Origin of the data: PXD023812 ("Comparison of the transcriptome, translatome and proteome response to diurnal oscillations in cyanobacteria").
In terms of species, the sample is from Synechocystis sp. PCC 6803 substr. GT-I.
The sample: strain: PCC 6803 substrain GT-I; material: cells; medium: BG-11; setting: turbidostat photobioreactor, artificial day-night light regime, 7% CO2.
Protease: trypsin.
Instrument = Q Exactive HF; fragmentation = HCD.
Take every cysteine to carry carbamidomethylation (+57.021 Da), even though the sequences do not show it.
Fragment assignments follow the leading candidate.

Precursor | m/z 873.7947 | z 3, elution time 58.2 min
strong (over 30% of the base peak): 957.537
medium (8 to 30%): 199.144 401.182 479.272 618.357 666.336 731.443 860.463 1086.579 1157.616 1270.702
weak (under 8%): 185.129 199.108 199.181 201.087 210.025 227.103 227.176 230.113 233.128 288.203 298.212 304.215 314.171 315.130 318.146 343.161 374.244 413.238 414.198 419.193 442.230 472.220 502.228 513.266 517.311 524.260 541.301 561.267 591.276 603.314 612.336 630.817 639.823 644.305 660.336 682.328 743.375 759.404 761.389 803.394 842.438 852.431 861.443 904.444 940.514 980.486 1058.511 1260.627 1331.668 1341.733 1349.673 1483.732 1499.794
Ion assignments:
int(AL): 185.129
int(TP): 199.108
b2+: 199.144
int(AE): 201.087
int(EP): 227.103
int(TQ): 230.113
y2+: 288.203
b3+: 298.212
int(VVD): 314.171
int(DQA): 315.130
int(PYG): 318.146
int(VDQ): 343.161
b4+: 413.238
int(VDQA): 414.198
int(TPYG): 419.193
int(VVDQ): 442.230
y8++: 479.272
y4+: 517.311
b5+: 541.301
int(PYGTAL): 603.314
b6+: 612.336
y5+: 618.357
y6+: 731.443
b7+: 759.404
b8-H2O+: 842.438
y8-NH3+: 940.514
y8+: 957.537
y9+: 1086.579
y10+: 1157.616
b12-H2O+: 1260.627
y11+: 1270.702
b13-H2O+: 1331.668
y12+: 1341.733
b13+: 1349.673
y14+: 1499.794
Top hit: VVVDQAFTPYGTALAEPELTTQLR
Posterior probability: 99%
Other candidates: none
Mods: none
Calculated mass: 2618.3592 Da
Matched intensity: 75%
Protein: Glucosylglycerol-phosphate synthase (ggpS, P74258)
Residues: 226-249
Observed mass: 2618.362 Da
Order taken from the database: T8-Y10, G11-T12, P17-E18, T21-Q22, L23-R24